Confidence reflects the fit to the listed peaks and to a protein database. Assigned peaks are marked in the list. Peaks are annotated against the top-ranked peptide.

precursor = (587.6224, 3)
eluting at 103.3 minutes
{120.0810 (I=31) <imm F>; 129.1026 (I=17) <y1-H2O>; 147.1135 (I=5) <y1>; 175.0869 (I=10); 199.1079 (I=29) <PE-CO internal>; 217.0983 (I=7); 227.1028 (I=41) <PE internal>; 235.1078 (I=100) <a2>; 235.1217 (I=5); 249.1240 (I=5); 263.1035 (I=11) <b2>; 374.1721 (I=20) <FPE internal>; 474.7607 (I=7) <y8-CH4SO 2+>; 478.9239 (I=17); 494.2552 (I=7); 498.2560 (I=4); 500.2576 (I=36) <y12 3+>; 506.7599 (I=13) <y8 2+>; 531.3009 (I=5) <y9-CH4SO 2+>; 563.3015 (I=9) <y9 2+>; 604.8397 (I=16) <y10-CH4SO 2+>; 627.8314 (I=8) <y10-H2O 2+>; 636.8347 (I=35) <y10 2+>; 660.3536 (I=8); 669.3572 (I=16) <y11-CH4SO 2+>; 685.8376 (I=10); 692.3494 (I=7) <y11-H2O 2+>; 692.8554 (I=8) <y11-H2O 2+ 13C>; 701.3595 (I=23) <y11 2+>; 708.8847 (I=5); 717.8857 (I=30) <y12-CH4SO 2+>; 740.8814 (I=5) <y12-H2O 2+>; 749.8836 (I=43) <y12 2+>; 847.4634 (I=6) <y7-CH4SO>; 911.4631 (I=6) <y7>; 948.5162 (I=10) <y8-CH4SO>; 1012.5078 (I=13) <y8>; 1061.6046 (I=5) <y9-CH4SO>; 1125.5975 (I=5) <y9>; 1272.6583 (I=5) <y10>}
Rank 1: DFPEFLTMMARKM(ox)K
Confidence: 0.40
Not ruled out: DFPEFLTMM(ox)ARKMK (prob. 0.35); DFPEFLTM(ox)MARKMK (prob. 0.25)
Protein match: Calmodulin isoform X1 (LOC113505800, A0A7E5WVW2) | Measured neutral mass: 1759.845 Da

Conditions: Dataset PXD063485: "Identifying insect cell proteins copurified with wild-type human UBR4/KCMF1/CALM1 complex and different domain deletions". The sample material stems from Trichoplusia ni. Sample conditions: strain: High Five cells; material: purified recombinant human UBR4/KCMF1/CALM1 complex with copurified insect proteins; extract: HisTrap affinity and size-exclusion purification. Proteolysis: Asp-N. Mass spectrometer: Orbitrap Exploris 480. Fragmentation method: HCD.